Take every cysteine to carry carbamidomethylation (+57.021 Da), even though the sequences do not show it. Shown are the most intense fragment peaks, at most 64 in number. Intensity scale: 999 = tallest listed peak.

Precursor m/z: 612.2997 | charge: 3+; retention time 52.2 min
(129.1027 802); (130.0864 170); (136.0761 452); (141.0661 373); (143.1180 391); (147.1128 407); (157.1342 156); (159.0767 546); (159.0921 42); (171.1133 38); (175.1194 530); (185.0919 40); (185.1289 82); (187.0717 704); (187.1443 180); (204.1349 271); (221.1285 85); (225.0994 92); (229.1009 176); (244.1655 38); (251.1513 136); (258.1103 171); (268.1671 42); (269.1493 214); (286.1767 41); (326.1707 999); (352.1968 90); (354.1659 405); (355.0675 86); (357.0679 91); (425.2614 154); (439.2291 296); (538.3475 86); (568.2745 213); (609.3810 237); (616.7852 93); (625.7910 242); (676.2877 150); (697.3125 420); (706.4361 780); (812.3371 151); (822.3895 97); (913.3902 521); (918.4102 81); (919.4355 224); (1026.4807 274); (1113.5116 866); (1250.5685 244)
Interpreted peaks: 175.1194 is y1, 439.2291 is y3, 568.2745 is y4, 697.3125 is y5, 812.3371 is y6, 913.3902 is y7, 1026.4807 is y8, 1113.5116 is y9, 1250.5685 is y10, 625.7910 is y10++, 187.0717 is b2, 258.1103 is b3, 616.7852 is y10-H2O++, 159.0767 is a2, 157.1342 is internal-AI-CO, 185.1289 is internal-AI, 225.0994 is internal-HS, 251.1513 is internal-LH, 268.1671 is internal-AIT-H2O, 286.1767 is internal-AIT, 352.1968 is internal-TLH, 136.0761 is immonium Y
Peptide call: GEAITLHSITDEEYTR (low) or GEAITIHSITDEEYTR (low)
These differ only by I and L, which have the same mass.
Neutral mass: 1833.877 Da
Likely interfering peptide: GIEYLHTGCVPAIIHR (3+), giving 171.1133 is b2, 425.2614 is y3, 538.3475 is y4, 609.3810 is y5, 706.4361 is y6

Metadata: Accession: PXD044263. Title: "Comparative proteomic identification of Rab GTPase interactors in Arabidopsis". The biological source of the sample is Arabidopsis thaliana. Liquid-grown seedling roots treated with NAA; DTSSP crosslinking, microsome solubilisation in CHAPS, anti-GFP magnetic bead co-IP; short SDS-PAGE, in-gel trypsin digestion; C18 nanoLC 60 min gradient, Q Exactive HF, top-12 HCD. Recorded for this sample: strain: Col-0; material: roots; treatment: naphthyl acetic acid; dose: 5 µM; time: 3 days after treatment (17 days growth); medium: 0.3x Murashige and Skoog, 1% sucrose, liquid; extract: anti-GFP co-immunoprecipitation of crosslinked microsomes. Digested with trypsin.